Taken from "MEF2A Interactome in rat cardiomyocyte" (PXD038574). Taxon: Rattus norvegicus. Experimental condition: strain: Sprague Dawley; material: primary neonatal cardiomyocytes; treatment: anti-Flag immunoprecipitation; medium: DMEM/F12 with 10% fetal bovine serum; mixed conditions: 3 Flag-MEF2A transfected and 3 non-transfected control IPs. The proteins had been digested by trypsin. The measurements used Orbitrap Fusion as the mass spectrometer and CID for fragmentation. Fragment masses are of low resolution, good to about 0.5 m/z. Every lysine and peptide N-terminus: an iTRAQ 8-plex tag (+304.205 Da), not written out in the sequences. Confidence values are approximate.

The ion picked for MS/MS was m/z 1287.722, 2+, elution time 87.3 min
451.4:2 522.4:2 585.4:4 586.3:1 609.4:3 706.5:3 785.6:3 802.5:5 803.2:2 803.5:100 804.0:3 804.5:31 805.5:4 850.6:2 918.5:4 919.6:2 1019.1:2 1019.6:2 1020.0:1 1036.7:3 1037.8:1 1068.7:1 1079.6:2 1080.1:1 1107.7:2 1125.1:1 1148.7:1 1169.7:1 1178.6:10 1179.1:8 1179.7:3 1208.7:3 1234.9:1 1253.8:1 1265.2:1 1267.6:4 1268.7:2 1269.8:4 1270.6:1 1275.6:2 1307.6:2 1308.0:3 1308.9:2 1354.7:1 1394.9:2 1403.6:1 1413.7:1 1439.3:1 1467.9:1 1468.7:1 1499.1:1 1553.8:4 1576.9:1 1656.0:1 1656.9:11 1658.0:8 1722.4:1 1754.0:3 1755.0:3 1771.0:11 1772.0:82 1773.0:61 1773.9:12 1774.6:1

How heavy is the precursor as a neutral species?
2573.429 Da, where the mass equals 2 times (m/z − 1.00728).

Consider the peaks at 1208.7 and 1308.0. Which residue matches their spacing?
Spacing 99.3 -> valine (V), residue mass 99.1.

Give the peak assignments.
451.4	y1
522.4	y2
609.4	y3
706.5	y4
803.5	y5
918.5	y6
1267.6	y9
850.6	b2
1036.7	b4
1208.7	b6
1308.0	b7
1394.9	b8
1656.9	b10
1772.0	b11
785.6	y5-H2O
1754.0	b11-H2O
919.6	y6 isotope
1037.8	b4 isotope
1268.7	y9 isotope
1308.9	b7 isotope
1658.0	b10 isotope
1773.0	b11 isotope

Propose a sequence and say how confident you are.
LKGEATVSFDDPPSAK
Probability correct: 99%

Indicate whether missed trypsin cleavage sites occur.
No cut occurred after K2, so the count is 1.

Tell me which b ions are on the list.
b2, b4, b6, b7, b8, b10 and b11.

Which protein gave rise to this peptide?
RNA-binding protein FUS (Fus, F7FDP3), residues 326 to 341; the same sequence is also encoded elsewhere (other genes: 1).

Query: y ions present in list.
y1, y2, y3, y4, y5, y6 and y9.